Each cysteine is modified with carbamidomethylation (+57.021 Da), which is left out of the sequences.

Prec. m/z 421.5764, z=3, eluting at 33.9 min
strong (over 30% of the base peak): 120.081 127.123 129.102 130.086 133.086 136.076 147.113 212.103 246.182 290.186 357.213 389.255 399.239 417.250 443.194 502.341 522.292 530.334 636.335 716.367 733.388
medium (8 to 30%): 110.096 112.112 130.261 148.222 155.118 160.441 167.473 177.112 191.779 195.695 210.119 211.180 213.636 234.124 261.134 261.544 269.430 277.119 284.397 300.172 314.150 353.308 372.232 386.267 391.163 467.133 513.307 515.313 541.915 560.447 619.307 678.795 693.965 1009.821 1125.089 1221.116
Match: (+26.02)-KYVLPNFEVK, 0.90
Mods: an acetaldehyde adduct on the N-terminus
Monoisotopic mass: 1261.7071 Da
Error: +0.2 ppm
Bonds covered: 7 of 9
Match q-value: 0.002
Observed mass: 1261.707 Da
What each peak is: 147.113 [y1], 246.182 [y2], 522.292 [y4], 636.335 [y5], 733.388 [y6], 155.118 [b1], 417.250 [b3], 530.334 [b4], 129.102 [y1-H2O], 130.086 [y1-NH3], 357.213 [y3-H2O], 619.307 [y5-NH3], 716.367 [y6-NH3], 300.172 [b2-H2O], 399.239 [b3-H2O], 513.307 [b4-NH3], 127.123 [a1], 290.186 [a2], 389.255 [a3], 502.341 [a4], 212.103 [int PN], 277.119 [int FE], 391.163 [int NFE], 120.081 [imm(F)], 136.076 [imm(Y)]

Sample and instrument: The sample was obtained from Homo sapiens. Sample conditions: strain: TC-71; material: extracellular vesicles from cell culture medium; health: Ewing sarcoma; medium: IMDM with 10% vesicle-depleted fetal bovine serum; time: 24 h conditioning; extract: RIPA lysate, tryptic digest. The sample was digested using trypsin. Recorded on Q Exactive.